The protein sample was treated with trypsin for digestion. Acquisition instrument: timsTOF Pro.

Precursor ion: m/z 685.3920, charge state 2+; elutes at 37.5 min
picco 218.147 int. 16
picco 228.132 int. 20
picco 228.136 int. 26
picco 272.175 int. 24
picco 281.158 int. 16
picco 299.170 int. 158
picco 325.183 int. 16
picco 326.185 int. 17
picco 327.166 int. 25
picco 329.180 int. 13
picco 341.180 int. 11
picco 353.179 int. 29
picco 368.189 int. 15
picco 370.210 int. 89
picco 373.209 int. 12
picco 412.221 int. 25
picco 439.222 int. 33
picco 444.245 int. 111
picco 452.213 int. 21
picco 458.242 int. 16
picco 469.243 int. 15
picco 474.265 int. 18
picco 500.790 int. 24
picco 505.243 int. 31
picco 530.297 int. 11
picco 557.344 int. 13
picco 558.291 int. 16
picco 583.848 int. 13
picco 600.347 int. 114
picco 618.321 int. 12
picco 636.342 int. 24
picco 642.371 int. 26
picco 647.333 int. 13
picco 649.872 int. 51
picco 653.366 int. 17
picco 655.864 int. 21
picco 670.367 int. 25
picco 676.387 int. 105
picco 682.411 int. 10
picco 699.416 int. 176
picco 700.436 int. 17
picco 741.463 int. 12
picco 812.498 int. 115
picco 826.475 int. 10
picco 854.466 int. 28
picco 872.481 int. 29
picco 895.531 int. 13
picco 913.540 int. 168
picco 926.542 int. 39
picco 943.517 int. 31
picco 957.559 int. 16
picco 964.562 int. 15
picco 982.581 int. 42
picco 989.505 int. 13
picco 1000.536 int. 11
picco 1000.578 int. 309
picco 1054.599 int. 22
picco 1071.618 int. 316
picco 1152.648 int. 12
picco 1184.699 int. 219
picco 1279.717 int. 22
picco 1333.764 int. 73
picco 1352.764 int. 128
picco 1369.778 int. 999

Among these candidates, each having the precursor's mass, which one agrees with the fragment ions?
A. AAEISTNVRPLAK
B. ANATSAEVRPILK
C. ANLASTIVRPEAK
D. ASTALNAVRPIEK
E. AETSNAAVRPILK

It is C, ANLASTIVRPEAK.

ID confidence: near certain
Assignments:
- 218.147: y2
- 444.245: y4
- 600.347: y5
- 699.416: y6
- 812.498: y7
- 913.540: y8
- 1000.578: y9
- 500.790: y9++
- 1071.618: y10
- 1184.699: y11
- 649.872: y12++
- 299.170: b3
- 370.210: b4
- 558.291: b6
- 926.542: b9
- 1152.648: b11
- 329.180: y3-H2O
- 895.531: y8-H2O
- 982.581: y9-H2O
- 1054.599: y10-NH3
- 583.848: y11-H2O++
- 281.158: b3-H2O
- 353.179: b4-NH3
- 439.222: b5-H2O
- 653.366: b7-H2O
- 530.297: a6
- 676.387: precursor-H2O++
- 1369.778: precursor
- 228.136: int(NL)
- 373.209: int(LAST)